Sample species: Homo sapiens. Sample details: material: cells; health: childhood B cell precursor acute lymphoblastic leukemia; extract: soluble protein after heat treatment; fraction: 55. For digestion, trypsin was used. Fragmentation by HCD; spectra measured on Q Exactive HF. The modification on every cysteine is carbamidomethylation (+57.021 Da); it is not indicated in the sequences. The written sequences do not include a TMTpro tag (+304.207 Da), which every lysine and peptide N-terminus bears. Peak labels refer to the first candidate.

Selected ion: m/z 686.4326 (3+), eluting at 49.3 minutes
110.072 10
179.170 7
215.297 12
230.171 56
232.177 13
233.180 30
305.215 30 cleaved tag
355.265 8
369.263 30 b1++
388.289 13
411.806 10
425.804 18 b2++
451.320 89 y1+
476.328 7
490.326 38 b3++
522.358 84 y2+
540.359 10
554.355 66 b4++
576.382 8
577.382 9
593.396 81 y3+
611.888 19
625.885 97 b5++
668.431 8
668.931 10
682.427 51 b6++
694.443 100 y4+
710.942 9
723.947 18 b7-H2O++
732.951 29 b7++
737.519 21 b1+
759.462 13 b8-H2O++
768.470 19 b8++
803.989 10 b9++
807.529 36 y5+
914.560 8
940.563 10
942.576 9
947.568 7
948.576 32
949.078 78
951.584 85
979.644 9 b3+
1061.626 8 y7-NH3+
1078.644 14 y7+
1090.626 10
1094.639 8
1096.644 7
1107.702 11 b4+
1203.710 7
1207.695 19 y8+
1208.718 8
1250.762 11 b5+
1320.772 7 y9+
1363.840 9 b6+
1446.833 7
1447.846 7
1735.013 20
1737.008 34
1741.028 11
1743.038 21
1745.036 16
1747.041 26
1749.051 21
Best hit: KIEQE[Methyl]LTAAK [90%]
Precursor error: +2.2 ppm | Backbone bonds with an ion: 9 of 9 | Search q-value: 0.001 | From protein: Charged multivesicular body protein 4b (CHMP4B, Q9H444) | Location: 46-55 | Order not fixed by the main ion series: none